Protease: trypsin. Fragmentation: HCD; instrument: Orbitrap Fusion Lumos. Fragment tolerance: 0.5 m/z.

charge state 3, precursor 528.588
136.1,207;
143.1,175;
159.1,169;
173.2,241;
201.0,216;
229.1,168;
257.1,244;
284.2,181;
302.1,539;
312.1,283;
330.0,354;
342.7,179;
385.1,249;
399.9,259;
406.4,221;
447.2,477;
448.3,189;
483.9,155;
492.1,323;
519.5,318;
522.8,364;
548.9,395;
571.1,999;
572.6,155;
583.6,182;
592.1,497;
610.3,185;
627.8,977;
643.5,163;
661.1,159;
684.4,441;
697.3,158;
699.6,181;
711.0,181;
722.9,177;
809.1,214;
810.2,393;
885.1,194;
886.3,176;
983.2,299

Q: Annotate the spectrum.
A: 284.2 -> y2 +HK, 385.1 -> y3 +T, 571.1 -> y5 +GE, 684.4 -> y6 +L, 342.7 -> y6(2+), 399.9 -> y7(2+) +N, 983.2 -> y10 +GGA, 492.1 -> y10(2+), 548.9 -> y11(2+) +L, 592.1 -> y12(2+) +S, 627.8 -> y13(2+) +A, 330.0 -> b2 +C(nem)T, 312.1 -> b2-H2O, 697.3 -> b7-H2O, 302.1 -> a2, 201.0 -> a1 or b3(2+), 522.8 -> p-H2O(3+)

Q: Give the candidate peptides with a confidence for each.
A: C(nem)TASLGGANLGETHK
Confidence: 0.99